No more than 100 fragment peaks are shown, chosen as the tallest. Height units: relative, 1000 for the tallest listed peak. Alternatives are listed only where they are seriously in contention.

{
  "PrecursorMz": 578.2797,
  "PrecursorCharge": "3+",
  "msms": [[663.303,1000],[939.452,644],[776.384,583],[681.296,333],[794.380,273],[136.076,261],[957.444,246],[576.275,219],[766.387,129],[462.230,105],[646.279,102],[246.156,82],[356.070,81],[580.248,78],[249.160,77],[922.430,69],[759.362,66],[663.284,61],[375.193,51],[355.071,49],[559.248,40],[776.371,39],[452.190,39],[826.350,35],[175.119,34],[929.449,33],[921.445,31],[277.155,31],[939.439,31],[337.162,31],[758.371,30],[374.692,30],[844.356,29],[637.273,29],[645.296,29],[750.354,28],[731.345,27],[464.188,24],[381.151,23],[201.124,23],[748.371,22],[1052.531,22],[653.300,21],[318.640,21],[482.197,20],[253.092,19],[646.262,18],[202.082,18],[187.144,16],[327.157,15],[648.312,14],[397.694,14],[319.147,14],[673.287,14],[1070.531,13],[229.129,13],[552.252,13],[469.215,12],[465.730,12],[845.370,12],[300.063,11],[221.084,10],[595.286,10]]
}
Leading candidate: AQHDQTIYLSNSEAR
Match probability: 99%
Modified residues: none
Monoisotopic mass: 1731.8176 Da
Precursor mass error: -0.2 ppm
Matched intensity: 89%
Cleavages seen: 11 of 14
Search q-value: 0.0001
Protein's organism: Trichoplusia ni
Measured neutral mass: 1731.817 Da
Explained peaks:
- 175.119: y(1)
- 246.156: y(2)
- 462.230: y(4)
- 576.275: y(5)
- 663.303: y(6)
- 776.384: y(7)
- 939.452: y(8)
- 1052.531: y(9)
- 337.162: b(3)
- 452.190: b(4)
- 580.248: b(5)
- 681.296: b(6)
- 794.380: b(7)
- 397.694: b(7)++
- 957.444: b(8)
- 1070.531: b(9)
- 229.129: y(2)-NH3
- 559.248: y(5)-NH3
- 645.296: y(6)-H2O
- 646.279: y(6)-NH3
- 759.362: y(7)-NH3
- 921.445: y(8)-H2O
- 922.430: y(8)-NH3
- 663.284: b(6)-H2O
- 776.371: b(7)-H2O
- 939.439: b(8)-H2O
- 552.252: a(5)
- 653.300: a(6)
- 766.387: a(7)
- 929.449: a(8)
- 201.124: LS internal
- 202.082: SN internal
- 249.160: IY-CO internal
- 253.092: HD internal
- 277.155: IY internal
- 381.151: QHD internal
- 482.197: HDQT internal
- 136.076: Imm-Y

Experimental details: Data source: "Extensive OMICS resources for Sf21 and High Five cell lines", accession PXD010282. Organisms in this study: Spodoptera frugiperda and Trichoplusia ni. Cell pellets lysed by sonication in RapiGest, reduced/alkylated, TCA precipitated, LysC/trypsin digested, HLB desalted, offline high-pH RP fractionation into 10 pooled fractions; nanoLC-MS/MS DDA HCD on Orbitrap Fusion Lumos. Recorded for this sample: strain: High Five; material: cells; extract: tryptic peptides, high pH reversed-phase prefractionated; method: MaxQuant Andromeda peak list, HCD FTMS. Proteins were digested with trypsin. Fragment m/z values are singly charged equivalents where a charge could be assigned, and as recorded otherwise.